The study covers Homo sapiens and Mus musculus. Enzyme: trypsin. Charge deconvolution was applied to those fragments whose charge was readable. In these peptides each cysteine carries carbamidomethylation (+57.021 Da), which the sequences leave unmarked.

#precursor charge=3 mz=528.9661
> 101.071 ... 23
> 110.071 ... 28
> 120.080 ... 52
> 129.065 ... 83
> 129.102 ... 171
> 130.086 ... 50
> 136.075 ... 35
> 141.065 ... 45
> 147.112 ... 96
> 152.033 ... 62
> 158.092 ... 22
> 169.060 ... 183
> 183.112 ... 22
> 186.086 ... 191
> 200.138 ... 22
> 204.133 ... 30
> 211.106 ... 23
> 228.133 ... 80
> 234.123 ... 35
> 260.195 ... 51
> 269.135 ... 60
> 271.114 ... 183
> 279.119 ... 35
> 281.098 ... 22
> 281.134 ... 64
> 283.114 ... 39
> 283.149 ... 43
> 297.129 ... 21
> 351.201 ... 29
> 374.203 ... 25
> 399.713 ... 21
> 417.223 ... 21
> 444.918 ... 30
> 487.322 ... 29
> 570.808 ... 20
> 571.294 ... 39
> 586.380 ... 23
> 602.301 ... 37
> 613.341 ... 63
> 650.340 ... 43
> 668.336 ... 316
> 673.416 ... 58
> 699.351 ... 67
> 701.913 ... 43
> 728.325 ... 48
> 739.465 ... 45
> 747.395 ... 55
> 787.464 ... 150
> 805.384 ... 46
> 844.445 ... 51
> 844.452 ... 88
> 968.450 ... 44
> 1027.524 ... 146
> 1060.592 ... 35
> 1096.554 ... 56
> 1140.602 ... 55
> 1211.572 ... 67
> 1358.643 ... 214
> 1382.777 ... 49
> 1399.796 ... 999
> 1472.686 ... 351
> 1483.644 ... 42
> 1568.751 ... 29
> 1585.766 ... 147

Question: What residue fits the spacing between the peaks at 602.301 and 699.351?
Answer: The peaks are 97.050 apart, matching proline (P) with residue mass 97.053.

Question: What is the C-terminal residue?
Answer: K, lysine.

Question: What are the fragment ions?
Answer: 101.071 (Q immonium) | 129.102 (y_1-H2O) | 130.086 (y_1-NH3) | 136.075 (Y immonium) | 147.112 (y_1) | 158.092 (a_2) | 169.060 (b_2-NH3) | 186.086 (b_2) | 260.195 (y_2) | 399.713 (b_7++) | 417.223 (internal PRY) | 487.322 (y_4) | 602.301 (b_5) | 613.341 (internal PRYPV) | 673.416 (y_6) | 699.351 (b_6) | 787.464 (y_7) | 1382.777 (y_12-NH3) | 1399.796 (y_12)

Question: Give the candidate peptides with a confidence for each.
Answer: GQPRYPVNSVNILK [firm]

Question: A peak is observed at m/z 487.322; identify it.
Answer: The m/z 487.322 peak is y_4, meaning the last 4 residues (NILK), charge 1+.

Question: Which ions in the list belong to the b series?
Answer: b2, b5, b6 and b7.